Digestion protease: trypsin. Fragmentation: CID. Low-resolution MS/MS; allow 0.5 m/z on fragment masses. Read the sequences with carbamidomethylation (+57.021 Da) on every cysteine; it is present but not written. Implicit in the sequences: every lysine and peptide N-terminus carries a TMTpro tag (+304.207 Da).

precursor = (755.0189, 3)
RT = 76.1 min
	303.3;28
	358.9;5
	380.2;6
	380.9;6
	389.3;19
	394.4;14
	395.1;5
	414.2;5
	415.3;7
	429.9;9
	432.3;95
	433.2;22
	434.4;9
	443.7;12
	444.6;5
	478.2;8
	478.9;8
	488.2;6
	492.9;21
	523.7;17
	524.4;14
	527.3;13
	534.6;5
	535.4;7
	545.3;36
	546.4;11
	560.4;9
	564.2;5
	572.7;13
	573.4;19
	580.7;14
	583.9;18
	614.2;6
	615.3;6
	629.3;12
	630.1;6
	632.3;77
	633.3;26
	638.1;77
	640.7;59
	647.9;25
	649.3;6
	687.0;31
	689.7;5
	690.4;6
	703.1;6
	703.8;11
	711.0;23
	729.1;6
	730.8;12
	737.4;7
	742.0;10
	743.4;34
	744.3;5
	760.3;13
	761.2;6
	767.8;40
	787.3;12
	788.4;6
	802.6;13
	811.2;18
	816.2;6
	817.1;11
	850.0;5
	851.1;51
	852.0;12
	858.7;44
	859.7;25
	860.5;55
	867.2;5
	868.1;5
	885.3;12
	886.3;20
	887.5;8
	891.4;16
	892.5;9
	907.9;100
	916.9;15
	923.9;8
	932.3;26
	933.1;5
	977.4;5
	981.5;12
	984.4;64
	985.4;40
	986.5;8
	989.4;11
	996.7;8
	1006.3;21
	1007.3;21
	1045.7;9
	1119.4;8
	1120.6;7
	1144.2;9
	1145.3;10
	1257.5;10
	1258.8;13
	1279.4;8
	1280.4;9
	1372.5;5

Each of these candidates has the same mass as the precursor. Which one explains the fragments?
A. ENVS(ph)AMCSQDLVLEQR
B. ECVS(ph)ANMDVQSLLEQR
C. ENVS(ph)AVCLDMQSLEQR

Answer: C, ENVS(ph)AVCLDMQSLEQR.

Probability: 99%
Matched peaks: 303.3 y2, 380.9 y6²⁺, 414.2 y3-H2O, 432.3 y3, 433.2 y3 M+1, 527.3 y4-H2O, 545.3 y4, 546.4 y4 M+1, 560.4 y9²⁺, 615.3 y5-NH3, 629.3 b8²⁺ or b3-H2O, 632.3 y5, 633.3 y5 M+1, 638.1 b9-H3PO4²⁺, 640.7 y10²⁺, 687.0 b9²⁺, 743.4 b10-H2O²⁺ or y6-NH3, 760.3 y6, 761.2 y6 M+1, 767.8 b11-H3PO4²⁺, 787.3 b5-H3PO4, 788.4 b5-H3PO4 M+1, 811.2 b12-H3PO4²⁺, 851.1 b12-H2O²⁺, 858.7 y14²⁺, 885.3 b5, 886.3 b6-H3PO4, 887.5 b6-H3PO4 M+1, 891.4 y7, 892.5 y7 M+1, 916.9 b13²⁺, 984.4 b6, 985.4 b6 M+1, 1006.3 y8, 1119.4 y9, 1257.5 b8, 1279.4 y10, 1372.5 b9